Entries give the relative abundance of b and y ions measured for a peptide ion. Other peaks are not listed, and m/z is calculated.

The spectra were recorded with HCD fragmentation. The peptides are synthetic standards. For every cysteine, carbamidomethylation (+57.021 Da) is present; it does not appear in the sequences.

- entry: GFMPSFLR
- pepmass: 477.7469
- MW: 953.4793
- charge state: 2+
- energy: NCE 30
750.397/16 (y6),619.356/100 (y5),522.303/11 (y4),435.271/3 (y3),375.702/4 (y6^2),310.182/26 (y5^2),205.097/17 (b2),175.119/4 (y1)

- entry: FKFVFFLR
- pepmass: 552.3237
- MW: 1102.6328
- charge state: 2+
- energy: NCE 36
956.572/2 (y7),828.477/100 (y6),681.408/32 (y5),582.340/22 (y4),435.271/3 (y3),423.239/8 (b3),276.171/14 (b2),175.119/16 (y1)

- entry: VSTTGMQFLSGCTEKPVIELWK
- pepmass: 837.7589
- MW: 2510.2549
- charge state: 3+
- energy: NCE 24
1546.793/3 (y13),1459.761/3 (y12),1242.709/3 (y10),1206.601/31 (y21^2),1163.084/38 (y20^2),1112.561/70 (y19^2),1090.042/2 (b20^2),1062.037/100 (y18^2)
1033.526/38 (y17^2),1012.619/2 (y8),968.006/62 (y16^2),965.476/4 (b9),903.977/76 (y15^2),884.524/13 (y7),852.392/3 (b8),830.442/30 (y14^2)
773.900/40 (y13^2),730.384/13 (y12^2),705.324/4 (b7),577.265/5 (b6),446.276/5 (y3),446.225/3 (b5),333.192/7 (y2),288.155/3 (b3)
187.108/20 (b2),147.113/3 (y1)

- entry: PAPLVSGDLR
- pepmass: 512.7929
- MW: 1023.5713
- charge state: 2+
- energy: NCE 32
927.526/14 (y9),856.489/90 (y8),759.436/37 (y7),737.383/2 (b8),646.352/100 (y6),547.283/65 (y5),478.302/3 (b5),464.267/8 (y9^2)
460.251/12 (y4),428.748/100 (y8^2),403.230/1 (y3),379.234/9 (b4),288.203/85 (y2),266.150/7 (b3),175.119/7 (y1),169.097/47 (b2)

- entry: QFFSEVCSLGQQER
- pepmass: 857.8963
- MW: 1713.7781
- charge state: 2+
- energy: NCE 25
1586.727/1 (y13),1439.658/35 (y12),1292.590/39 (y11),1283.573/2 (b11),1205.558/19 (y10),1098.492/4 (b9),1076.515/49 (y9),985.408/2 (b8)
977.447/100 (y8),898.376/3 (b7),817.416/45 (y7),793.867/3 (y13^2),738.346/11 (b6),730.384/19 (y6),720.333/15 (y12^2),646.799/3 (y11^2)
639.277/9 (b5),617.300/70 (y5),560.279/10 (y4),538.761/2 (y9^2),510.235/4 (b4),489.227/2 (y8^2),432.220/15 (y3),423.203/24 (b3)
304.162/9 (y2),276.134/32 (b2),175.119/9 (y1)

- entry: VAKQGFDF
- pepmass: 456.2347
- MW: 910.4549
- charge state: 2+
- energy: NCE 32
812.394/100 (y7),746.383/19 (b7),741.357/84 (y6),631.356/7 (b6),613.262/19 (y5),484.288/6 (b5),428.182/5 (y3),427.266/20 (b4)
373.695/3 (b7^2),299.208/5 (b3),281.113/45 (y2),171.113/29 (b2),166.086/92 (y1)

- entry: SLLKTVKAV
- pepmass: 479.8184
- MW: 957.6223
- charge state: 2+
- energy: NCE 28
841.551/12 (b8),770.513/22 (b7),758.513/69 (y7),645.429/63 (y6),642.419/42 (b6),543.350/17 (b5),517.334/41 (y5),442.302/16 (b4)
436.302/14 (y8^2),421.279/89 (b8^2),416.287/10 (y4),385.760/6 (b7^2),379.760/46 (y7^2),323.218/9 (y6^2),317.218/26 (y3),314.207/19 (b3)
201.123/100 (b2),189.123/69 (y2),118.086/22 (y1)

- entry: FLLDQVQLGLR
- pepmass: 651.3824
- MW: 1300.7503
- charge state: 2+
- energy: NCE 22
1041.605/76 (y9),957.540/12 (b8),928.521/68 (y8),844.456/12 (b7),813.494/24 (y7),716.398/20 (b6),685.436/36 (y6),617.329/12 (b5)
586.367/52 (y5),577.848/12 (y10^2),521.306/64 (y9^2),489.271/20 (b4),458.309/28 (y4),374.244/24 (b3),345.224/40 (y3),288.203/8 (y2)
261.160/100 (b2),175.119/16 (y1)

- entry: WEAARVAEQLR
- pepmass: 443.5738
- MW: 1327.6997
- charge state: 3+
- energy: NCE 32
715.410/7 (y6),616.341/9 (y5),571.817/100 (y10^2),545.304/4 (y4),507.296/56 (y9^2),471.778/9 (y8^2),436.259/1 (y7^2),416.262/6 (y3)
316.129/2 (b2),288.203/2 (y2),175.119/12 (y1)